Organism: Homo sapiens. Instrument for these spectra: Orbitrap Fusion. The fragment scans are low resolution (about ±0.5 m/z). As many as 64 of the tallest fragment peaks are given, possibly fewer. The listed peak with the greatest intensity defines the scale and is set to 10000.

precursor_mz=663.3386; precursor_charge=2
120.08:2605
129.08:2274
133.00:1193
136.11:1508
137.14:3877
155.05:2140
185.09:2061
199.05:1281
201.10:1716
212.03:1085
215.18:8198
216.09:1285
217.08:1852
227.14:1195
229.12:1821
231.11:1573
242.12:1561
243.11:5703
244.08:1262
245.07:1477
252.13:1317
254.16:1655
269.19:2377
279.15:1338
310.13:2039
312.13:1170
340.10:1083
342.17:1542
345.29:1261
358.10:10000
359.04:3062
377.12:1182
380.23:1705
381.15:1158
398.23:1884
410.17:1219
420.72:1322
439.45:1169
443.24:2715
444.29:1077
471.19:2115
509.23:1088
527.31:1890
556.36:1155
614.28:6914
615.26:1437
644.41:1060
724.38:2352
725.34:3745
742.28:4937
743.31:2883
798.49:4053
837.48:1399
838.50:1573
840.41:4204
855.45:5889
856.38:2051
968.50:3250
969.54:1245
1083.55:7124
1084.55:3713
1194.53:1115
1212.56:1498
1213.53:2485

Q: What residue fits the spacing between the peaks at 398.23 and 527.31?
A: Gap of 129.08 observed, consistent with residue mass 129.04 for glutamate (E).

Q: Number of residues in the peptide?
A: It contains 11 residues.

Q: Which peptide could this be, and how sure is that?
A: IEDLLQSEENK(+8) - 99%

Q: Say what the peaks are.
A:
137.14 y1-H2O
155.05 y1
215.18 a2
243.11 b2
252.13 y2-NH3
269.19 y2
340.10 b3-H2O
358.10 b3
359.04 b3 isotope
380.23 y3-H2O
398.23 y3
443.24 a4
471.19 b4
509.23 y4-H2O
527.31 y4
556.36 a5
614.28 y5
615.26 y5 isotope
725.34 y6-NH3
742.28 y6
743.31 y6 isotope
855.45 y7
856.38 y7 isotope
968.50 y8
969.54 y8 isotope
1083.55 y9
1084.55 y9 isotope
1194.53 y10-H2O
1212.56 y10

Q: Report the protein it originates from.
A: Poly(A)-specific ribonuclease PARN (PARN, O95453), residues 188 to 198.

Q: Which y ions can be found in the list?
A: y1, y2, y3, y4, y5, y6, y7, y8, y9 and y10.

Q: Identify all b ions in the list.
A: b2, b3 and b4.

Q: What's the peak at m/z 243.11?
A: The ion at m/z 243.11 is b2, corresponding to the first 2 residues (IE), charge 1+.